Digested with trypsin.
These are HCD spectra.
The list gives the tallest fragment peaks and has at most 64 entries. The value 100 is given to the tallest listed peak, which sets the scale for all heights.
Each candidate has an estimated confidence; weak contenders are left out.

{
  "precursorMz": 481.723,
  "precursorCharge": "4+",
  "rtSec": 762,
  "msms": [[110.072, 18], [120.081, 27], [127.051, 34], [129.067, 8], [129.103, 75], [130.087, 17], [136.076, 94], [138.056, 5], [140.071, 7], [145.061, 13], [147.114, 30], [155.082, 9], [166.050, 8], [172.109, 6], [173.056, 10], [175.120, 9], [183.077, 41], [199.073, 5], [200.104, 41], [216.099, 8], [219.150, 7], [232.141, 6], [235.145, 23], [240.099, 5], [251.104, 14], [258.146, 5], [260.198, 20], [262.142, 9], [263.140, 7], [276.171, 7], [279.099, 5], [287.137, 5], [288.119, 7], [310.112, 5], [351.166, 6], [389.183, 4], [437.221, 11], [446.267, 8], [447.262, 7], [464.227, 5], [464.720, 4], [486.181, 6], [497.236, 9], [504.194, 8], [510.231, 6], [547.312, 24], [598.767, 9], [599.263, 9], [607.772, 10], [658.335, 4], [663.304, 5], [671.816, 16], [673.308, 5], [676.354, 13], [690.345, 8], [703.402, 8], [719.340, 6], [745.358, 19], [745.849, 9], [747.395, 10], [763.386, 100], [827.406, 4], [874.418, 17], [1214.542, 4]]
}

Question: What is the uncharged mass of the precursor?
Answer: 1922.863 Da, found by subtracting 1.00728 from the m/z and multiplying the difference by 4.

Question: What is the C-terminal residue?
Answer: K = lysine.

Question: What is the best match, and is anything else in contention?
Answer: GDYVFKEEEHNEGKDK
Estimated probability: 99%

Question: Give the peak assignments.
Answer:
110.072  imm(H)
120.081  imm(F)
129.103  y_1-H2O
130.087  y_1-NH3
136.076  imm(Y)
145.061  a_2
147.114  y_1
173.056  b_2
262.142  y_2
447.262  y_4
497.236  y_12^3
598.767  y_10-H2O^2
599.263  y_10-NH3^2
607.772  y_10^2
663.304  y_11-NH3^2
671.816  y_11^2
673.308  y_6-NH3
690.345  y_6
745.358  y_12^2
827.406  y_7
1214.542  y_10